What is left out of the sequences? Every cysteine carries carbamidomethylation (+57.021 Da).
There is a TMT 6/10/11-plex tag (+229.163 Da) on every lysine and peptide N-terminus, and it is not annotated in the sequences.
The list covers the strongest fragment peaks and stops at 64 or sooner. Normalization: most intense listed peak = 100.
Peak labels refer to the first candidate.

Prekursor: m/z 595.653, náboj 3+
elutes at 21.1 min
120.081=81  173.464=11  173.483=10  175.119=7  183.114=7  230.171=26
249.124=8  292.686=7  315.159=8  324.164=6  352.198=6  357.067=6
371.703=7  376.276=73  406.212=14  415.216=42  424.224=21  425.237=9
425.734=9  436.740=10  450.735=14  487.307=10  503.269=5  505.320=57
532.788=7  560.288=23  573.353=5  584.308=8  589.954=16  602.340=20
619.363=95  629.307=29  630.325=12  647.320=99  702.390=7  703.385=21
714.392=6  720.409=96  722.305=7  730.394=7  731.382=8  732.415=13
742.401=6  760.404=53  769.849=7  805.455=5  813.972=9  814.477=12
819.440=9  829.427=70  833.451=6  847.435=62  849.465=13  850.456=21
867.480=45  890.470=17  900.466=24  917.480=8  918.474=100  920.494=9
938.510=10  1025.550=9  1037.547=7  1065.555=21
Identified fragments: 120.081 imm. F; 230.171 intact tag; 249.124 int. FT; 352.198 y4-NH3++; 376.276 y1; 425.237 y5-H2O++; 425.734 y5-NH3++; 487.307 y2-H2O; 503.269 b3; 505.320 y2; 560.288 b4; 602.340 y3-NH3; 619.363 y3; 629.307 b5-H2O; 647.320 b5; 703.385 y4-NH3; 720.409 y4; 732.415 a6; 742.401 b6-H2O; 760.404 b6; 819.440 a7; 829.427 b7-H2O; 847.435 b7; 849.465 y5-H2O; 850.456 y5-NH3; 867.480 y5; 900.466 b8-H2O; 918.474 b8; 938.510 y6; 1025.550 y7
Ranked matches: {"DGTGSLSAFTNEK": 0.99}
Share of listed intensity explained: 76%
Bond coverage: 10 of 12
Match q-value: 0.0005
Organism: Chlamydomonas reinhardtii
Stretches of unproven order: D1-T3

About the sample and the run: The sample analysed here came from Chlamydomonas reinhardtii. Protein digestion was performed with trypsin. Precursors were fragmented using HCD; instrument: Orbitrap Fusion.